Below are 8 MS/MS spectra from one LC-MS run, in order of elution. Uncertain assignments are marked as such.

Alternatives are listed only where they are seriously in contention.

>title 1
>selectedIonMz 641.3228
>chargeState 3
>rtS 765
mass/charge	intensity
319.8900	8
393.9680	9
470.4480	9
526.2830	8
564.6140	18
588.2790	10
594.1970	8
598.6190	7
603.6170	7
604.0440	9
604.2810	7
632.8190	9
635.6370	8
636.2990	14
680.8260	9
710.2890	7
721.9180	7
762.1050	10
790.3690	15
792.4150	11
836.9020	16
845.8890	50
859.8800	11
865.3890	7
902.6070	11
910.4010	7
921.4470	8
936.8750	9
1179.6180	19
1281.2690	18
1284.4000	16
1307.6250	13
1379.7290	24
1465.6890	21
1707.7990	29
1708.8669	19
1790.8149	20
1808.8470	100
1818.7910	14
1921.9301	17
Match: ITQNSAEEKEDSVDKTK, 0.90
Monoisotopic mass: 1920.9276 Da
Cleavages seen: 7 of 16
Peaks accounted for:
- y16^3, 603.6170
- prec-NH3^3, 635.6370
- y12-H2O^2, 680.8260
- y14^2, 790.3690
- y7, 792.4150
- y15-NH3^2, 845.8890
- y8, 921.4470
- y11, 1307.6250
- y13, 1465.6890
- y15, 1707.7990
- y16-H2O, 1790.8149
- y16, 1808.8470
- prec, 1921.9301

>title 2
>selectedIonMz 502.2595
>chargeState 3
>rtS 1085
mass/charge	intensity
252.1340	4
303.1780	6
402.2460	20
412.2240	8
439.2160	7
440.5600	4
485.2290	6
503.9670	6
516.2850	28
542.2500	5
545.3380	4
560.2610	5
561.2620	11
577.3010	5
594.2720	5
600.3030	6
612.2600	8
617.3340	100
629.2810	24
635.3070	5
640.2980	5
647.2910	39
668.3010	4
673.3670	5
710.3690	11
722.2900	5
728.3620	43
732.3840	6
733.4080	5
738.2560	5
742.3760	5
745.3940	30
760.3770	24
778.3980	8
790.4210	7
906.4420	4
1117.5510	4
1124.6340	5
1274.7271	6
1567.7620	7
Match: LMSALTQLKESM[Oxidation]H, 0.30 / GYIPIYTPFFMR, 0.10
Peaks accounted for for the leading candidate:
- b5, 516.2850
- b6, 617.3340
- y5-H2O, 629.2810
- y5, 647.2910
- b7-NH3, 728.3620
- b7, 745.3940
- y6, 760.3770

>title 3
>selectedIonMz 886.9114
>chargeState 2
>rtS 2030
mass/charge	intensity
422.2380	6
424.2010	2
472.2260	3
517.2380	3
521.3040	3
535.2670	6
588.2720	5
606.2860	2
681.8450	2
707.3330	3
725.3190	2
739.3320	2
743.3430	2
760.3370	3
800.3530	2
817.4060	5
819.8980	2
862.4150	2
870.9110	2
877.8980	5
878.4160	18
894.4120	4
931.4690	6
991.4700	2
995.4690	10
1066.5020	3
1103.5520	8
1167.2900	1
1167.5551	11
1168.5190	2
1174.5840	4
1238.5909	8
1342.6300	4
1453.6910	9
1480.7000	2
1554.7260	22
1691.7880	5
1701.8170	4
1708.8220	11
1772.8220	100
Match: AFTNTATATEEDVKM[Oxidation]K, 0.99
Monoisotopic mass: 1771.8298 Da
Cleavages seen: 10 of 15
Peaks accounted for:
- y3, 422.2380
- b5-H2O, 517.2380
- y4, 521.3040
- b6-H2O, 588.2720
- b6, 606.2860
- b7, 707.3330
- prec-NH3^2, 878.4160
- y7, 894.4120
- y8-CH4SO, 931.4690
- y8, 995.4690
- y9, 1066.5020
- y10-CH4SO, 1103.5520
- y10, 1167.5551
- y11-CH4SO, 1174.5840
- y11, 1238.5909
- y13, 1453.6910
- y14, 1554.7260
- y15, 1701.8170
- prec, 1772.8220

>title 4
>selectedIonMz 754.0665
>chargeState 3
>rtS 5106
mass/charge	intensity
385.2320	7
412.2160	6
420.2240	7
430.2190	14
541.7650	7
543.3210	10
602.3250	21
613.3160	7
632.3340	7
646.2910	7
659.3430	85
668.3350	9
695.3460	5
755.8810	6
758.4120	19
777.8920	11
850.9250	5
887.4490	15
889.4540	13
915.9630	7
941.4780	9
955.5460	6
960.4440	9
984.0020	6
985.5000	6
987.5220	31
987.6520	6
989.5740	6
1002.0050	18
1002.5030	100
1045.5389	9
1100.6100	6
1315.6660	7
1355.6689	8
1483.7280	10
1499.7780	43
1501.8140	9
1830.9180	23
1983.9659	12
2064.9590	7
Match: AAVTAFWGKVKVDEVGGEALGR, 0.60
Peaks accounted for:
- y6, 602.3250
- y7, 659.3430
- y8, 758.4120
- y9, 887.4490
- y10, 1002.5030

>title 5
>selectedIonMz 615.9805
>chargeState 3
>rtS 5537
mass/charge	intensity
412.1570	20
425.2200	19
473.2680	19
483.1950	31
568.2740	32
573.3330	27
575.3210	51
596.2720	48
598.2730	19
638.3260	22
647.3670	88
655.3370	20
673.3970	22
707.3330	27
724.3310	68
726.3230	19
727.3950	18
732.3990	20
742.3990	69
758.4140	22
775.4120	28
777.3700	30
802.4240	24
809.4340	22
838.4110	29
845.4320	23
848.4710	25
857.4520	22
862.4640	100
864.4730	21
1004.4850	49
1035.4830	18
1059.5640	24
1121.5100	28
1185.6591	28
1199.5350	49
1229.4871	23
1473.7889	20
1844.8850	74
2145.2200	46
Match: YTM[Oxidation]ALQIFSQGGISSVK, 0.90
Monoisotopic mass: 1844.9342 Da
Cleavages seen: 6 of 16
Peaks accounted for:
- b3, 412.1570
- b4, 483.1950
- y6-NH3, 573.3330
- b5, 596.2720
- y7, 647.3670
- b6, 724.3310
- y8-NH3, 758.4140
- y9-NH3, 845.4320
- y9, 862.4640

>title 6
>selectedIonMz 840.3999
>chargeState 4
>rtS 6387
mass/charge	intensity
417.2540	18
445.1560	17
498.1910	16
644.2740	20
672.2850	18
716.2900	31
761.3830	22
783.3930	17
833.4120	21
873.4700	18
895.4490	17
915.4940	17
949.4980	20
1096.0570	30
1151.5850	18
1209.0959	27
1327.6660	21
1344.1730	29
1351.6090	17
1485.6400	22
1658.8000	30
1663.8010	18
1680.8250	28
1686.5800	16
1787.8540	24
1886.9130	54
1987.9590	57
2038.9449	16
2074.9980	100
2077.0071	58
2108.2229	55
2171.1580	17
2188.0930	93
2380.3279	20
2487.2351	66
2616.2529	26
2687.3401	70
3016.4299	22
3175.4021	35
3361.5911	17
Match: GAVDDDVAEADIISTVEFNHSGELLATGDKGGR, 0.90
Monoisotopic mass: 3357.5961 Da
Cleavages seen: 12 of 32
Peaks accounted for:
- y4, 417.2540
- int. VDDD, 445.1560
- b7, 672.2850
- y8, 761.3830
- y26^2, 1344.1730
- y16, 1658.8000
- y17, 1787.8540
- y18, 1886.9130
- y19, 1987.9590
- y20, 2074.9980
- y21, 2188.0930
- y24, 2487.2351
- y25, 2616.2529
- y26, 2687.3401
- y29, 3016.4299

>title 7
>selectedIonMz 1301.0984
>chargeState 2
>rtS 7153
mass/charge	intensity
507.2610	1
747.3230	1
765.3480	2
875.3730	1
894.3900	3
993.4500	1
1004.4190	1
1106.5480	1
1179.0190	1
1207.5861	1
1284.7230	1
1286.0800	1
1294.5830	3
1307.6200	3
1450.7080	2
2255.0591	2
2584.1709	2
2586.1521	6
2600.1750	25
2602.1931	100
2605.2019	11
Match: LLEEM[Oxidation]DQEFGVSTLVEEEFGQR, 0.90
Monoisotopic mass: 2600.1952 Da
Cleavages seen: 10 of 21
Peaks accounted for:
- y4, 507.2610
- b6, 747.3230
- y6, 765.3480
- b7, 875.3730
- y7, 894.3900
- y8, 993.4500
- b8, 1004.4190
- y9, 1106.5480
- y20-H2O^2, 1179.0190
- y10, 1207.5861
- y13, 1450.7080

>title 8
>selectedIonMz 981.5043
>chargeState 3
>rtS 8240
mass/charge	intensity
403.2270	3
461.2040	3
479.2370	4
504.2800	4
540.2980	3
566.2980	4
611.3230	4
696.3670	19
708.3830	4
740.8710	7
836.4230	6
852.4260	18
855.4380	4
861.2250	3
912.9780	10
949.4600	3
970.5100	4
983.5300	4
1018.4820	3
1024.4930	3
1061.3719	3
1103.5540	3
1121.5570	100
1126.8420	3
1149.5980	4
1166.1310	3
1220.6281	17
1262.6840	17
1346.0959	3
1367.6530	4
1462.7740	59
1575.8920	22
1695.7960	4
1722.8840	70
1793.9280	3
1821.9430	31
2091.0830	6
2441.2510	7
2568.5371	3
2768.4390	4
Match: NHVQPYIPSILEALM[Oxidation]VPTSQGFTEVR, 0.99
Monoisotopic mass: 2941.5008 Da
Cleavages seen: 14 of 25
Peaks accounted for:
- y3, 403.2270
- int. EALM[Oxidation], 461.2040
- b4, 479.2370
- y4, 504.2800
- int. PSILE, 540.2980
- b10-H2O^2, 566.2980
- b12^2, 696.3670
- y13^2, 740.8710
- y7, 836.4230
- b7, 852.4260
- y9, 1024.4930
- y10-H2O, 1103.5540
- y10, 1121.5570
- b10, 1149.5980
- y11, 1220.6281
- b11, 1262.6840
- y12, 1367.6530
- b13, 1462.7740
- b15, 1722.8840
- y16, 1793.9280
- b16, 1821.9430
- y19, 2091.0830
- b25, 2768.4390

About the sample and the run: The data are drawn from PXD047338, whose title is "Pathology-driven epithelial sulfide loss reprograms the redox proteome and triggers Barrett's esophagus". The biological material was derived from Homo sapiens. The study examines protein persulfidation and total proteome changes in esophageal epithelium across healthy squamous, reflux-exposed (GERD) and metaplastic (Barrett's esophagus) tissue from patients. Experimental models altering hydrogen sulfide levels are also used. Recorded for this sample: material: esophageal biopsy. Proteins were subjected to digestion with trypsin. For these measurements the instrument was timsTOF Pro 2.